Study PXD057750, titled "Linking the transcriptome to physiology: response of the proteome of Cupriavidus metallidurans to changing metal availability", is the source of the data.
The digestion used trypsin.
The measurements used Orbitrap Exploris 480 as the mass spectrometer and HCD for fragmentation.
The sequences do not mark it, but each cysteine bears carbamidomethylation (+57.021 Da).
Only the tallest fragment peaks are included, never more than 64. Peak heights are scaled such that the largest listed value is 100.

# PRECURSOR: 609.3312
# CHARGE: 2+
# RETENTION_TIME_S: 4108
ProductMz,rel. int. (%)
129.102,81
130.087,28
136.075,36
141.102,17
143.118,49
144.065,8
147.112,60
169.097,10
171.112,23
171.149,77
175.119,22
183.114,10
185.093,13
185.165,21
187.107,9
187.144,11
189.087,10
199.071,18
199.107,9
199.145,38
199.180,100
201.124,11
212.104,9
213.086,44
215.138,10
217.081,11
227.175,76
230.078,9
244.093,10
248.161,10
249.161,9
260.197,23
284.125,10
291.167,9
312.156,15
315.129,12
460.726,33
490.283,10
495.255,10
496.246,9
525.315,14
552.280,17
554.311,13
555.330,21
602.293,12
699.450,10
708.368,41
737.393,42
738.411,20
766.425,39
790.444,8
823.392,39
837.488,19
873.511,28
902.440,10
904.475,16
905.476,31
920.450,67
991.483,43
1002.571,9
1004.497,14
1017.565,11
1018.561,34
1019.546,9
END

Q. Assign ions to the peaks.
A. y1 +K = 147.112 | y3 +GS = 291.167 | y5 +GF = 495.255 | y6 +G = 552.280 | y8 +VG = 708.368 | y9 +D = 823.392 | y10 +P = 920.450 | y10²⁺ = 460.726 | y11 +A = 991.483 | y11²⁺ = 496.246 | b2 +II = 227.175 | y1-H2O = 129.102 | y1-NH3 = 130.087 | y10-H2O = 902.440 | a2 = 199.180 | internal APD = 284.125 | internal PDV = 312.156

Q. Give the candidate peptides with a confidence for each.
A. IIAPDVGGGFGSK - 99%

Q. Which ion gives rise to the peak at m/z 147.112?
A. m/z: 147.112 | Ion: y1 | Description: the last residue (K), charge 1+

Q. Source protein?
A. Carbon-monoxide dehydrogenase, large subunt (coxL, Q1LRH6), residues 248 to 260.

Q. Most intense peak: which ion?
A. m/z 199.180, ion a2, the first 2 residues (II), charge 1+, minus CO.

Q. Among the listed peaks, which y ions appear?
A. y1, y3, y5, y6, y8, y9, y10 and y11.